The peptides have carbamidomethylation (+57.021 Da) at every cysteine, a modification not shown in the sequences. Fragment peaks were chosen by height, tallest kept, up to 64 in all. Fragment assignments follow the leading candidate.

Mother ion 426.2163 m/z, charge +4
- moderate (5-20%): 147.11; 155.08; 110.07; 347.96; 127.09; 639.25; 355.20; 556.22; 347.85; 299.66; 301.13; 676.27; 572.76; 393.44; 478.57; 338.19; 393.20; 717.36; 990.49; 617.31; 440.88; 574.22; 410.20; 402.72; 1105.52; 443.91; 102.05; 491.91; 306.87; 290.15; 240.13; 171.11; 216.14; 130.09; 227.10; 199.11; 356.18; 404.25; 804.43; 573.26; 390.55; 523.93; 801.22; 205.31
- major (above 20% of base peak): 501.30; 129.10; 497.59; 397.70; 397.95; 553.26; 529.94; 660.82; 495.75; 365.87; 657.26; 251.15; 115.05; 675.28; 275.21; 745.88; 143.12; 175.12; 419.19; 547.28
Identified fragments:
y1 +R: 175.12
y2 +D: 290.15
y3 +E: 419.19
y4 +K: 547.28
y5(2+) +K: 338.19
y6 +E: 804.43
y6(2+): 402.72
y8 +GE: 990.49
y8(2+): 495.75
y9 +N[Deamidated]: 1105.52
y9(2+): 553.26
y10(2+) +K: 617.31
y11(2+) +S: 660.82
y11(3+): 440.88
y12(2+) +L: 717.36
y12(3+): 478.57
y13(2+) +G: 745.88
y13(3+): 497.59
y14(3+) +P: 529.94
y14(4+): 397.70
b2 +GG: 115.05
int(PGLS): 355.20
immonium E: 102.05
y14(4+)+i: 397.95
Peptide call: GGPGLSKN[Deamidated]GEEKKEDR
Probability correct: 0.99
Mods: deamidation on N8
Monoisotopic mass: 1700.8329 Da
Mass error: +1.8 ppm
Explained intensity: 50%
Cleavages seen: 13 of 15
Source protein: FYN-binding protein 1 (FYB1, O15117)
Position in protein: 271-286
Organism: Homo sapiens
Observed mass: 1700.836 Da
Residues the ladder does not order: G9-E10

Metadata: Origin (species): Homo sapiens. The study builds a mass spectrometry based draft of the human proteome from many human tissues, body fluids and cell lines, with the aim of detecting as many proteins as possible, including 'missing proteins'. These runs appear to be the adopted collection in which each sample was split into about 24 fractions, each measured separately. Digestion: trypsin. Acquired with HCD fragmentation.